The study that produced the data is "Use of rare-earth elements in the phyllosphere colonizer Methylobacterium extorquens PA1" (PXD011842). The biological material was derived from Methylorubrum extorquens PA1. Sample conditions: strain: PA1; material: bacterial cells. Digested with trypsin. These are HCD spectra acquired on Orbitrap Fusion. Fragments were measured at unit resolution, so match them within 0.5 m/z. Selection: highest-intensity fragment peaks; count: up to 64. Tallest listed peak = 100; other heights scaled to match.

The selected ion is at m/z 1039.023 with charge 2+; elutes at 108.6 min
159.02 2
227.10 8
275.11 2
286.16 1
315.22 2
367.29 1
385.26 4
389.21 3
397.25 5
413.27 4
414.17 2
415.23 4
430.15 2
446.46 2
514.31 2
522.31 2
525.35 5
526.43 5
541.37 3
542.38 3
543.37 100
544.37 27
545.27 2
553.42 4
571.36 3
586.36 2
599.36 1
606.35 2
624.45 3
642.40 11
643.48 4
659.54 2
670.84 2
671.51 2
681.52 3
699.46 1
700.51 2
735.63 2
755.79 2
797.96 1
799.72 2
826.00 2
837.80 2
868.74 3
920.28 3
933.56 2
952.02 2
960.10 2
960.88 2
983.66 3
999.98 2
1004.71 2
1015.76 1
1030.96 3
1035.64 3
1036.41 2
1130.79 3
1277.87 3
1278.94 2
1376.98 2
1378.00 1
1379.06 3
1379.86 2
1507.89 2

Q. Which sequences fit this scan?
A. {"GTPEWQTFFDLLVPGNQK": "99%"}

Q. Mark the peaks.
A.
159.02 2 unassigned
227.10 8 unassigned
275.11 2 unassigned
286.16 1 unassigned
315.22 2 unassigned
367.29 1 unassigned
385.26 4 b(4)
389.21 3 y(3)
397.25 5 unassigned
413.27 4 unassigned
414.17 2 unassigned
415.23 4 unassigned
430.15 2 unassigned
446.46 2 y(4)
514.31 2 unassigned
522.31 2 unassigned
525.35 5 y(5)-H2O
526.43 5 unassigned
541.37 3 unassigned
542.38 3 unassigned
543.37 100 y(5)
544.37 27 y(5) M+1
545.27 2 unassigned
553.42 4 b(5)-H2O
571.36 3 b(5)
586.36 2 unassigned
599.36 1 unassigned
606.35 2 unassigned
624.45 3 y(6)-H2O
642.40 11 y(6)
643.48 4 y(6) M+1
659.54 2 unassigned
670.84 2 unassigned
671.51 2 unassigned
681.52 3 unassigned
699.46 1 unassigned
700.51 2 unassigned
735.63 2 unassigned
755.79 2 unassigned
797.96 1 unassigned
799.72 2 unassigned
826.00 2 unassigned
837.80 2 unassigned
868.74 3 y(8)
920.28 3 unassigned
933.56 2 unassigned
952.02 2 unassigned
960.10 2 y(16) 2+
960.88 2 unassigned
983.66 3 y(9)
999.98 2 unassigned
1004.71 2 unassigned
1015.76 1 unassigned
1030.96 3 unassigned
1035.64 3 unassigned
1036.41 2 unassigned
1130.79 3 y(10)
1277.87 3 y(11)
1278.94 2 y(11) M+1
1376.98 2 unassigned
1378.00 1 unassigned
1379.06 3 unassigned
1379.86 2 unassigned
1507.89 2 unassigned

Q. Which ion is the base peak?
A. m/z 543.37 is assigned as y(5), that is, the last 5 residues (PGNQK), charge 1+.

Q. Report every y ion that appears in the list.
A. y3, y4, y5, y6, y8, y9, y10, y11 and y16.